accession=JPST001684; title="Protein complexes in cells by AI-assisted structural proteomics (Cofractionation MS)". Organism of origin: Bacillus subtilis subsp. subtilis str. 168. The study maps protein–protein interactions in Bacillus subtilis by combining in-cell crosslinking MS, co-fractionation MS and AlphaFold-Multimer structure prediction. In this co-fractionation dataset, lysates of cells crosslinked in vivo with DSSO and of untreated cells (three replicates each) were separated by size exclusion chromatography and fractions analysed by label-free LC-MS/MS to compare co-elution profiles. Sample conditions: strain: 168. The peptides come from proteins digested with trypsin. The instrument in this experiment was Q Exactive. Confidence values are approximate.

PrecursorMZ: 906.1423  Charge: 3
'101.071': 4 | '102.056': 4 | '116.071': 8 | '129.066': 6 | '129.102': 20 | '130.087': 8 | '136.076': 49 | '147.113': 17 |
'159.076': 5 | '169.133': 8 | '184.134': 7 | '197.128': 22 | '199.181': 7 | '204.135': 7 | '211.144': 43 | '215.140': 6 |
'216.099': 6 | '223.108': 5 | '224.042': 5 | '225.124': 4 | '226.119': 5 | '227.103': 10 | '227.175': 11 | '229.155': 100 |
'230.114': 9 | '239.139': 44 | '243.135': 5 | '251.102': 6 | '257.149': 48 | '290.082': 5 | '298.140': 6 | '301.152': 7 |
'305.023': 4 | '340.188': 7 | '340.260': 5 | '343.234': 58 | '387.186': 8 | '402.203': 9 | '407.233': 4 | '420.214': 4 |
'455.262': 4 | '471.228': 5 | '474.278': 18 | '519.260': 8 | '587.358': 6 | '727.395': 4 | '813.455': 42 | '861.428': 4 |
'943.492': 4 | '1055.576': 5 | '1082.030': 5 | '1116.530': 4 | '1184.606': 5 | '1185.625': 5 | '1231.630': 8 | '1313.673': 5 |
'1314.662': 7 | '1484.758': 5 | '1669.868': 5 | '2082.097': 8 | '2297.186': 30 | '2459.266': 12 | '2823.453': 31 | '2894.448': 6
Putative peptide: E(me)LYSQTQAILNKEEIEPEIMPVK 85%
Molecular formula: C121H198N28O40S
Calculated monoisotopic mass: 2715.4041 Da
Matched intensity: 75%
Cleavages seen: 11 of 22
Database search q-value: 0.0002
Protein: Aspartate-semialdehyde dehydrogenase (asd, Q04797)
Species: Bacillus subtilis
Neutral mass: 2715.405 Da
Stretches of unproven order: E1-L2, S4-Q5, T6-K12, I15-E16, P17-E18, P21-V22
What each peak is:
101.07	imm(Q)
102.06	imm(E)
116.07	a(1)
129.10	y(1)-H2O
130.09	y(1)-NH3
136.08	imm(Y)
147.11	y(1)
169.13	int(PV-CO)
197.13	int(PV)
199.18	int(IL-CO)
215.14	int(EI-CO)
216.10	int(SQ)
223.11	int(YS-CO)
225.12	int(EI-H2O)
227.10	int(EP)
227.18	int(IL)
229.16	a(2)
230.11	int(QT)
239.14	b(2)-H2O
243.14	int(EI)
251.10	int(YS)
257.15	b(2)
301.15	int(TQA)
340.19	int(IEP)
343.23	y(3)
387.19	int(KEE)
402.20	b(3)-H2O
407.23	y(7)++
420.21	b(3)
471.23	int(PEIM)
474.28	y(4)
587.36	y(5)
813.46	y(7)
943.49	b(16)-H2O++
1055.58	y(9)
1184.61	y(10)
1313.67	y(11)
2082.10	y(18)
2297.19	y(20)